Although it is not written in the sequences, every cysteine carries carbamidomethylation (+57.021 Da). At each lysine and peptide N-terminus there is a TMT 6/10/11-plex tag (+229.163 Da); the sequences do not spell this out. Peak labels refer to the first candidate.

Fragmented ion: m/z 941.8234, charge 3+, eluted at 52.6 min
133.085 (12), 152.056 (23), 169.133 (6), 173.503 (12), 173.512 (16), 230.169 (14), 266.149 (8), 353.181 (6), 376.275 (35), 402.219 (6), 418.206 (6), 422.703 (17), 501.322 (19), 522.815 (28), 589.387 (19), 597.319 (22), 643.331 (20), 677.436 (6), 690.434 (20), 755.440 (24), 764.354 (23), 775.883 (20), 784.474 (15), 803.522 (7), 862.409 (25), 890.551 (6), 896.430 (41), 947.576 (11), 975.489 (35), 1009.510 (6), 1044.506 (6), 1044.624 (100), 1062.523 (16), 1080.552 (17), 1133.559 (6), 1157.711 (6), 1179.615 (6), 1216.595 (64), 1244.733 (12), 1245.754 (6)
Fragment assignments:
mz,ion
230.169,cleaved tag
266.149,int. PPA
353.181,int. PPAS
376.275,y1
402.219,b2
522.815,y8(2+)
589.387,y3
690.434,y4
755.440,y13(2+)
803.522,y5
862.409,b8
890.551,y6
947.576,y7
975.489,b9
1044.506,b10-18
1044.624,y8
1062.523,b10
1133.559,b11
1157.711,y9
1216.595,b12-98
1244.733,y10
Peptide call: GDGGSTTGLSAT(+79.97)PPASLPGSLTNVK
Posterior probability: 98%
Other contenders: n/a
PTMs: phosphorylation on T12; Formula: C112[13C]8H202N29[15N]2O44P; Monoisotopic mass: 2822.4469 Da; Precursor mass error: +0.5 ppm; Matched intensity: 61%; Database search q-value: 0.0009; Protein's organism: Homo sapiens; Order taken from the database: G1-D2, G3-G8, P13-A15, N23-V24

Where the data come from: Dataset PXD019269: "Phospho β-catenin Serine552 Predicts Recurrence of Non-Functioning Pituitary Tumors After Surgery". Organism: Homo sapiens. Digestion was done with trypsin. Fragmentation: HCD; instrument: LTQ Orbitrap.